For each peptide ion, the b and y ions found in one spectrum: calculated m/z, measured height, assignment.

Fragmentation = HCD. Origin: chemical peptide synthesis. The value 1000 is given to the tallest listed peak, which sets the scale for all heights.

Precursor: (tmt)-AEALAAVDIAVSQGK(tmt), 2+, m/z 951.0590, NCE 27
301.2073 (rel. int. 270) b1, 376.2757 (rel. int. 520) y1,
430.2499 (rel. int. 520) b2, 433.2972 (rel. int. 560) y2,
501.2870 (rel. int. 570) b3, 561.3558 (rel. int. 320) y3,
614.3711 (rel. int. 950) b4, 648.3878 (rel. int. 980) y4,
685.4082 (rel. int. 850) b5, 747.4562 (rel. int. 380) y5,
756.4453 (rel. int. 760) b6, 818.4933 (rel. int. 760) y6,
855.5137 (rel. int. 900) b7, 931.5774 (rel. int. 950) y7,
970.5406 (rel. int. 1000) b8, 1046.6044 (rel. int. 700) y8,
1083.6248 (rel. int. 410) b9, 1145.6727 (rel. int. 460) y9,
1154.6619 (rel. int. 330) b10, 1216.7098 (rel. int. 440) y10,
1253.7302 (rel. int. 310) b11, 1287.7469 (rel. int. 490) y11,
1340.7623 (rel. int. 70) b12, 1400.8311 (rel. int. 120) y12,
1471.8682 (rel. int. 160) y13

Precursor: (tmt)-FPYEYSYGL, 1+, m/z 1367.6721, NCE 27
352.1867 (rel. int. 20) y3, 377.2386 (rel. int. 1000) b1,
439.2187 (rel. int. 20) y4, 474.2914 (rel. int. 80) b2,
602.2820 (rel. int. 50) y5, 637.3547 (rel. int. 260) b3,
731.3246 (rel. int. 20) y6, 766.3973 (rel. int. 870) b4,
929.4606 (rel. int. 670) b5, 991.4407 (rel. int. 670) y8,
1016.4927 (rel. int. 630) b6, 1179.5560 (rel. int. 540) b7,
1236.5775 (rel. int. 260) b8

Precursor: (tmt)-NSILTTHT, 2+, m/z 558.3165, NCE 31
120.0655 (rel. int. 10) y1, 257.1244 (rel. int. 690) y2,
344.2131 (rel. int. 100) b1, 358.1721 (rel. int. 150) y3,
431.2452 (rel. int. 250) b2, 459.2198 (rel. int. 90) y4,
498.7874 (rel. int. 190) b7++, 544.3292 (rel. int. 790) b3,
572.3038 (rel. int. 30) y5, 657.4133 (rel. int. 830) b4,
758.4610 (rel. int. 860) b5, 859.5087 (rel. int. 1000) b6

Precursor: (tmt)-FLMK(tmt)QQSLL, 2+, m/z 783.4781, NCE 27
245.1860 (rel. int. 50) y2, 377.2386 (rel. int. 180) b1,
489.8142 (rel. int. 110) b4++, 490.3227 (rel. int. 180) b2,
553.8434 (rel. int. 100) b5++, 617.8727 (rel. int. 320) b6++,
621.3632 (rel. int. 80) b3, 661.3887 (rel. int. 490) b7++,
717.9308 (rel. int. 1000) b8++, 945.5930 (rel. int. 100) y6,
978.6211 (rel. int. 60) b4, 1076.6335 (rel. int. 110) y7,
1189.7177 (rel. int. 80) y8

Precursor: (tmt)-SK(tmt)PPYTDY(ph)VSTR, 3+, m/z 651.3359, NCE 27
175.1190 (rel. int. 290) y1, 276.1666 (rel. int. 100) y2,
317.2022 (rel. int. 60) b1, 337.7337 (rel. int. 780) b2++,
363.1987 (rel. int. 40) y3, 386.2601 (rel. int. 80) b3++,
516.3181 (rel. int. 400) b5++, 566.8420 (rel. int. 160) b6++,
624.3555 (rel. int. 1000) b7++, 639.7737 (rel. int. 180) y10++,
674.4601 (rel. int. 120) b2, 705.2968 (rel. int. 320) y5,
745.8703 (rel. int. 110) b8++, 795.4045 (rel. int. 220) b9++,
818.4027 (rel. int. 70) y11++, 820.3237 (rel. int. 60) y6,
838.9205 (rel. int. 120) b10++, 889.4443 (rel. int. 110) b11++,
921.3713 (rel. int. 90) y7, 1278.5402 (rel. int. 130) y10

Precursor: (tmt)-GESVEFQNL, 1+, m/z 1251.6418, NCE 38
246.1448 (rel. int. 10) y2, 287.1917 (rel. int. 170) b1,
416.2343 (rel. int. 570) b2, 503.2663 (rel. int. 1000) b3,
602.3347 (rel. int. 560) b4, 731.3773 (rel. int. 940) b5,
878.4457 (rel. int. 190) b6, 1006.5043 (rel. int. 110) b7,
1120.5472 (rel. int. 30) b8

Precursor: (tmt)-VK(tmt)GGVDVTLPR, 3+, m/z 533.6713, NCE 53
175.1190 (rel. int. 300) y1, 193.1315 (rel. int. 10) y3++,
272.1717 (rel. int. 260) y2, 329.2386 (rel. int. 130) b1,
343.7519 (rel. int. 40) b2++, 372.2626 (rel. int. 30) b3++,
385.2558 (rel. int. 60) y3, 400.7733 (rel. int. 180) b4++,
450.3076 (rel. int. 100) b5++, 486.3035 (rel. int. 60) y4,
507.8210 (rel. int. 1000) b6++, 557.3552 (rel. int. 30) b7++,
585.3719 (rel. int. 300) y5, 700.3988 (rel. int. 30) y6,
856.4887 (rel. int. 50) y8, 913.5101 (rel. int. 40) y9,
1014.6348 (rel. int. 40) b6

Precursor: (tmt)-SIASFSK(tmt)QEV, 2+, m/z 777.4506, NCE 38
118.0863 (rel. int. 30) y1, 317.2022 (rel. int. 1000) b1,
430.2863 (rel. int. 570) b2, 501.3234 (rel. int. 580) b3,
588.3555 (rel. int. 480) b4, 590.3605 (rel. int. 400) b7++,
654.3898 (rel. int. 450) b8++, 718.9111 (rel. int. 620) b9++,
732.4453 (rel. int. 230) y4, 735.4238 (rel. int. 240) b5,
819.4774 (rel. int. 330) y5, 822.4559 (rel. int. 210) b6,
966.5458 (rel. int. 230) y6, 1053.5778 (rel. int. 330) y7,
1124.6149 (rel. int. 440) y8, 1237.6990 (rel. int. 170) y9